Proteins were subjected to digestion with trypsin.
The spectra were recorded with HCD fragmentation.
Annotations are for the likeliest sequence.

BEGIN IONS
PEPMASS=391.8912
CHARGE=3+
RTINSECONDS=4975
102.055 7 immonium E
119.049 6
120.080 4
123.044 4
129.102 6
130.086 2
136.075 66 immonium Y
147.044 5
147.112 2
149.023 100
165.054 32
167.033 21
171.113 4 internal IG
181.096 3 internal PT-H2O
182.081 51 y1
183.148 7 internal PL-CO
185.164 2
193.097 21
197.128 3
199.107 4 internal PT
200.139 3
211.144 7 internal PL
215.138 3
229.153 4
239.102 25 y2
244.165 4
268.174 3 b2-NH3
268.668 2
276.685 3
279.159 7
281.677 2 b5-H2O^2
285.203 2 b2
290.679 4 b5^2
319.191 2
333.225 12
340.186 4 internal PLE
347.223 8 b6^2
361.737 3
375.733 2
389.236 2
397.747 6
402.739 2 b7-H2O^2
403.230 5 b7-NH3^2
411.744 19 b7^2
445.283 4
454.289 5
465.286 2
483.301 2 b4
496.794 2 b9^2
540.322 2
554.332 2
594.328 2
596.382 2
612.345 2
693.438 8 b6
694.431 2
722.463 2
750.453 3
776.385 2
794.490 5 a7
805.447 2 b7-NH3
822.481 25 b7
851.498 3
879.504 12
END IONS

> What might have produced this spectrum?
KRPTPLEIGY
P(correct): 0.99

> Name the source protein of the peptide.
Protein piccolo (PCLO, Q9Y6V0), residues 3591 to 3600.

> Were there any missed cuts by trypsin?
1 altogether: after K1.

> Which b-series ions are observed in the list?
b2, b4, b5, b6, b7 and b9.